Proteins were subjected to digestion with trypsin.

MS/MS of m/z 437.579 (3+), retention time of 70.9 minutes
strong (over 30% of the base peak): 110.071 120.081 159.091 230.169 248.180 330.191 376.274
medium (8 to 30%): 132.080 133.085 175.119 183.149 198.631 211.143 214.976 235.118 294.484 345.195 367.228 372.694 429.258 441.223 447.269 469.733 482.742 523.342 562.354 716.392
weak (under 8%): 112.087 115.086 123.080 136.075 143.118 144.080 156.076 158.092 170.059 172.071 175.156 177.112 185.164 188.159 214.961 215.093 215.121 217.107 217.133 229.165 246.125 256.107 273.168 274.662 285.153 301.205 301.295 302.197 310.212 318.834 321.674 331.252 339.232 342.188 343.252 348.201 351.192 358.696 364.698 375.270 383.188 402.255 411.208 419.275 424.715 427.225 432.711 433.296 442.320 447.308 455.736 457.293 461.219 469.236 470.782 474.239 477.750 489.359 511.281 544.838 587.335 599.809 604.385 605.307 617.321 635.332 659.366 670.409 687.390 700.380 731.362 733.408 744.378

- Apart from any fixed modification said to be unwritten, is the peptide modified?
  Yes, record a TMT 6/10/11-plex tag on K9.

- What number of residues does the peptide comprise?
  Length: 9 residues.

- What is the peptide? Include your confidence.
  HPLVMGNWK[+229.1629]
Conf.: 0.99
Other candidates: none in contention

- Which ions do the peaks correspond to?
    376.274 y1
  562.354 y2
  587.335 y8 2+
  235.118 b2
  348.201 b3
  447.269 b4
  635.332 b6
  273.168 y2-NH3 2+
  659.366 y3-NH3
  716.392 y4-NH3
  358.696 y4-NH3 2+
  217.107 b2-H2O
  330.191 b3-H2O
  429.258 b4-H2O
  617.321 b6-H2O
  731.362 b7-H2O
  419.275 a4
  310.212 internal PLV
  110.071 Imm-H
  159.091 Imm-W
  230.169 tag ion

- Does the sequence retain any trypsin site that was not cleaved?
  No, none.

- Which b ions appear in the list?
  b2, b3, b4 and b6.

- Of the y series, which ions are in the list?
  y1, y2 and y8.